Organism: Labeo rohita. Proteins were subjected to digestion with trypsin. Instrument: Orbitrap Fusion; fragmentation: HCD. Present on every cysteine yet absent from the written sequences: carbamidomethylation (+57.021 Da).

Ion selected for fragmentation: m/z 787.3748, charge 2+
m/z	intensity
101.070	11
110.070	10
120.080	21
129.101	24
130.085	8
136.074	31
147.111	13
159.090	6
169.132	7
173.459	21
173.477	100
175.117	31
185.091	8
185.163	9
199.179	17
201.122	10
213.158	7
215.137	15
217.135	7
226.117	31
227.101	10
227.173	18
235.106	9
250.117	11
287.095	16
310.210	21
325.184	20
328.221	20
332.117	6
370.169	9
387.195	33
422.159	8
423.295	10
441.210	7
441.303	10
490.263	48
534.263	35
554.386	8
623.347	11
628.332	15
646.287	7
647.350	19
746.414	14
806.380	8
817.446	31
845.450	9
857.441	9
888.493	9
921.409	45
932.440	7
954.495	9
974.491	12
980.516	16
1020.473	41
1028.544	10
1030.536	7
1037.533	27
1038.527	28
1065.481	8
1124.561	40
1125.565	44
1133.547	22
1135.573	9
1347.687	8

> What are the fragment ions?
175.12 y1 +R, 387.20 y3 +PD, 534.26 y4 +F, 647.35 y5 +I, 746.41 y6 +V, 817.45 y7 +A, 980.52 y8 +Y, 1037.53 y9 +G, 1124.56 y10 +S, 287.10 b3 +GDN, 370.17 y3-NH3, 120.08 imm(F), 136.07 imm(Y), 1038.53 y9 iso1, 1125.57 y10 iso1

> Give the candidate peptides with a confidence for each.
GDNYSGYAVIFPDR, highly likely, 90%

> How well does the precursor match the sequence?
Computed m/z 787.3677, giving +9.0 ppm error.

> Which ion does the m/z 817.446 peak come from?
You are looking at y7 at m/z 817.446, which corresponds to the last 7 residues (AVIFPDR), charge 1+.